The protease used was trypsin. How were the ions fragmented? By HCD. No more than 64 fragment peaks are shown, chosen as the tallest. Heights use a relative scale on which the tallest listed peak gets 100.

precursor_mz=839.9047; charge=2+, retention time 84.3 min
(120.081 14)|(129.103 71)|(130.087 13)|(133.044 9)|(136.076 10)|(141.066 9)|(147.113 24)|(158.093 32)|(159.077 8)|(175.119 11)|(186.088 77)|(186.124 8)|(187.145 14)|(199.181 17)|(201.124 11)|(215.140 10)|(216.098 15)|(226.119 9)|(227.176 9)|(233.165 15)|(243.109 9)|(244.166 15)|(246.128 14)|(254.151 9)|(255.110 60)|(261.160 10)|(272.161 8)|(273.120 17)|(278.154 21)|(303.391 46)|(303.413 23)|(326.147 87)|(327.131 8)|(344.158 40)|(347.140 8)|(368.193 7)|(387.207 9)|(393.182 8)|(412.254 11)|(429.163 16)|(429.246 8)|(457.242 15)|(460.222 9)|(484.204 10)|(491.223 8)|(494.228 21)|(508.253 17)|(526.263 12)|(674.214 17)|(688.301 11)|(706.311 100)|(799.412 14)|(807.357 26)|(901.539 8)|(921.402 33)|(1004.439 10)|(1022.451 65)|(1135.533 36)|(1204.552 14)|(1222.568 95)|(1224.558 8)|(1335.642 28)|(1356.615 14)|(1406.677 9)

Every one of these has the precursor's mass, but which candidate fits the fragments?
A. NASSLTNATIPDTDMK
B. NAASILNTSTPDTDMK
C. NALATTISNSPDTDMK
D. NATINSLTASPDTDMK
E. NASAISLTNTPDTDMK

Chosen: E (NASAISLTNTPDTDMK). A count of matched b and y ions gives 8 for A, 11 for B, 6 for C, 6 for D and 16 for E.

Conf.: 99%
Peak annotations: y1-H2O = 129.10, y1-NH3 = 130.09, AS-H2O internal = 141.07, y1 = 147.11, a2 = 158.09, AS internal = 159.08, b2 = 186.09, LT-CO internal = 187.15, IS internal = 201.12, LT internal = 215.14, TN internal = 216.10, SAI-H2O internal = 254.15, b3-H2O = 255.11, SAI internal = 272.16, b3 = 273.12, y2 = 278.15, b4-H2O = 326.15, b4-NH3 = 327.13, b4 = 344.16, y3 = 393.18, PDTD internal = 429.16, a5 = 429.25, b5 = 457.24, y4 = 494.23, b6-H2O = 526.26, y6-H2O = 688.30, y6 = 706.31, y7 = 807.36, y8 = 921.40, y9-H2O = 1004.44, y9 = 1022.45, y10 = 1135.53, y11-H2O = 1204.55, y11 = 1222.57, y12 = 1335.64, y13 = 1406.68